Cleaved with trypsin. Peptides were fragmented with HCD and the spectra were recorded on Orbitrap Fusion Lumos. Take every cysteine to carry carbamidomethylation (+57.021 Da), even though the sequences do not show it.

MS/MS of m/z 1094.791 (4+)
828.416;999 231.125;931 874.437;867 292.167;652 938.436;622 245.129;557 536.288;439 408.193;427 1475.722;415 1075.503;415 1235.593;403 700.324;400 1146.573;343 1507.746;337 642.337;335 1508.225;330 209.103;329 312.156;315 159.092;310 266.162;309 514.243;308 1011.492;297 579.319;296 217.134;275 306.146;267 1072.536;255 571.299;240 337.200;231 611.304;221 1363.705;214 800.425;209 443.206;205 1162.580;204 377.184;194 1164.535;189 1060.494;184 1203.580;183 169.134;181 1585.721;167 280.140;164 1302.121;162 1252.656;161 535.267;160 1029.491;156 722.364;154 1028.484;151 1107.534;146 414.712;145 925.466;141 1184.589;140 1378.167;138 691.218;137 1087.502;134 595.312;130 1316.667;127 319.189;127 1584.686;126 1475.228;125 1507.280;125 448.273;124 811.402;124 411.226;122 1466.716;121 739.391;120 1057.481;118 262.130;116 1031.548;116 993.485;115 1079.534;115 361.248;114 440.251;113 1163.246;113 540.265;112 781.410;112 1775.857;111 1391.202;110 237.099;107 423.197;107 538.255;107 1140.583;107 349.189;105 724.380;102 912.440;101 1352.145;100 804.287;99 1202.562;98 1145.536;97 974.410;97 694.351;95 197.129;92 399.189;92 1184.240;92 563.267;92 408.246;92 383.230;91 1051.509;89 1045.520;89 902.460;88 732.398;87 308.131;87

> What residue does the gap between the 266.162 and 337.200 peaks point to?
The peaks are 71.038 apart, matching alanine (A) with residue mass 71.037.

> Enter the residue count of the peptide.
37 residues long.

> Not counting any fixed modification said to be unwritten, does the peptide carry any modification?
Yes, specifically oxidation on M31.

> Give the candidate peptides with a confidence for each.
KHAAYAWPFYKPVDVEALGLHDYCDIIKHPM[+15.9949]DMSTIK
ID confidence: high, 90%
Could also be: KHAAYAWPFYKPVDVEALGLHDYCDIIKHPMDM[+15.9949]STIK (very low, 10%)
The site of the modification is ambiguous.

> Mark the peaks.
- y3, 361.25
- y4, 448.27
- y5, 579.32
- y6, 694.35
- y8, 938.44
- y9, 1075.50
- y9++, 538.26
- y10, 1203.58
- y11, 1316.67
- y17++, 1060.49
- y19++, 1145.54
- y22++, 1302.12
- b2, 266.16
- b3, 337.20
- b5, 571.30
- b6, 642.34
- b7, 828.42
- b7++, 414.71
- b8, 925.47
- b9, 1072.54
- b10, 1235.59
- b11, 1363.71
- y8-CH4SO, 874.44
- y9-CH4SO, 1011.49
- y9-H2O, 1057.48
- y17-CH4SO++, 1028.48
- b3-H2O, 319.19
- b7-NH3, 811.40
- b12-NH3++, 722.36
- a7, 800.43
- internal HAA, 280.14
- internal AAY, 306.15
- internal PVD, 312.16
- internal AAYA, 377.18
- internal PFY, 408.19
- internal PVDV, 411.23
- internal GLHD, 423.20
- internal KPVD, 440.25
- internal HAAY, 443.21
- internal PFYK, 536.29
- internal PVDVE, 540.27
- internal PVDVEA, 611.30
- imm W, 159.09